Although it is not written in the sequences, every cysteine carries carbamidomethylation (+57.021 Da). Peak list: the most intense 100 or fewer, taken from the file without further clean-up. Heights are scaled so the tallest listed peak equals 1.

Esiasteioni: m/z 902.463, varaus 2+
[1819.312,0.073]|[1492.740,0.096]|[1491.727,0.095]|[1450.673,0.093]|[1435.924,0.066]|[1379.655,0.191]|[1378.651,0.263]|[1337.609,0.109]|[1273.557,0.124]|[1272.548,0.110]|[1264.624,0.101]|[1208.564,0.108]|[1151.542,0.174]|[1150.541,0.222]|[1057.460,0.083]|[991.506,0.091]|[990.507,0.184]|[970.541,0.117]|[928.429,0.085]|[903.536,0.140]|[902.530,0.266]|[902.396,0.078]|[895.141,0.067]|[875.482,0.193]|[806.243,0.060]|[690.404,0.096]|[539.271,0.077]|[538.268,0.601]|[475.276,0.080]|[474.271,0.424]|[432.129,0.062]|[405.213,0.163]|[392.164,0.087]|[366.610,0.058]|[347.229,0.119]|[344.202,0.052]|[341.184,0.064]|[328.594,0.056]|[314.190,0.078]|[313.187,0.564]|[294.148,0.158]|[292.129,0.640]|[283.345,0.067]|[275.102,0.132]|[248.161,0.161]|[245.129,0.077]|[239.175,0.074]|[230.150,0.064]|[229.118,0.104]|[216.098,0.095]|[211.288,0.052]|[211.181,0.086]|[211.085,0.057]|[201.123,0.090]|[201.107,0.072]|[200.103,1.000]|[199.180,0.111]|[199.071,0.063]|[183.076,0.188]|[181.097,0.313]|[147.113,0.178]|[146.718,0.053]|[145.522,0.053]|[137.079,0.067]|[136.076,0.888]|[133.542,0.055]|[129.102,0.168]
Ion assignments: 200.10 b2+; 313.19 b3+; 1378.65 y12+; 1150.54 y10+; 875.48 y8+; 1379.66 y12+ iso1; 183.08 b2-NH3+; 990.51 y9+; 147.11 y1+; 1151.54 y10+ iso1; 129.10 y1-H2O+; 248.16 y2+; 347.23 y3+; 1492.74 y13+ iso1; 690.40 y6+; 1491.73 y13+; 991.51 y9+ iso1; 314.19 b3+ iso1; 201.11 b2+ iso1; 230.15 y2-H2O+
ID: AQLIDLCDGQTELVTK, probability 99%
Mods: only the fixed ones | Formula: C76H130N20O28S | Theoretical neutral mass: 1802.9084 Da | Backbone bonds with an ion: 10 of 15 | Measured neutral mass: 1802.911 Da

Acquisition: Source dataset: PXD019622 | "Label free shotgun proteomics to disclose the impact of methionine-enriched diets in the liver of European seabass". Origin (species): Dicentrarchus labrax. Experimental condition: material: liver; time: 85 days of feeding. Peptides were generated by digestion with trypsin. Spectra were acquired on Q Exactive.